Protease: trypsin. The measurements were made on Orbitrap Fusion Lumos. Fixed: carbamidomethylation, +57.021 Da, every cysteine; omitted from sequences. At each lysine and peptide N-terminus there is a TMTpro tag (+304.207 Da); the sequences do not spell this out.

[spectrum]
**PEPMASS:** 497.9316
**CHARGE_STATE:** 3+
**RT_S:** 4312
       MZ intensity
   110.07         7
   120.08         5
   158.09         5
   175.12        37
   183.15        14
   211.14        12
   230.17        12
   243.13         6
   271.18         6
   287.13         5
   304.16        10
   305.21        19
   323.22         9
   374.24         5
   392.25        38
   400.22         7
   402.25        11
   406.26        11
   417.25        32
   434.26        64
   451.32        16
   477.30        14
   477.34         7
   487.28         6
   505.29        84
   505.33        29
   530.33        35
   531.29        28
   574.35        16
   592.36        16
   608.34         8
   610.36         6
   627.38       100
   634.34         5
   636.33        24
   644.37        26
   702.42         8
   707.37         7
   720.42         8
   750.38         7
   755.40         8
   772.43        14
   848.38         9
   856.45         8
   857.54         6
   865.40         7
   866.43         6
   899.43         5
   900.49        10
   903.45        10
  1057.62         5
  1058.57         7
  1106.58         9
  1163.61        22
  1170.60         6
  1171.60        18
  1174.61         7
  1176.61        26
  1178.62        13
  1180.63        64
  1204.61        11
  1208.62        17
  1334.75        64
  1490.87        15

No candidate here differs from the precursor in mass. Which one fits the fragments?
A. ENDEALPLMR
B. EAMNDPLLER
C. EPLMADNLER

Option: B; peptide: EAMNDPLLER. How many b and y ions match? 2 for A, 11 for B and 6 for C.

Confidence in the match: 0.99
Annotated peaks: 158.09 y1-NH3+, 175.12 y1+, 183.15 int PL-CO, 211.14 int PL, 243.13 int LE, 287.13 y2-NH3+, 304.16 y2+, 305.21 cleaved tag, 400.22 y3-NH3+, 406.26 a1+, 417.25 y3+, 434.26 b1+, 477.30 a2+, 487.28 b2-H2O+, 505.29 b2+, 530.33 y4+, 608.34 a3+, 610.36 y5-NH3+, 627.38 y5+, 636.33 b3+, 750.38 b4+, 848.38 b5-NH3+, 856.45 y7+, 865.40 b5+, 1171.60 b8-NH3+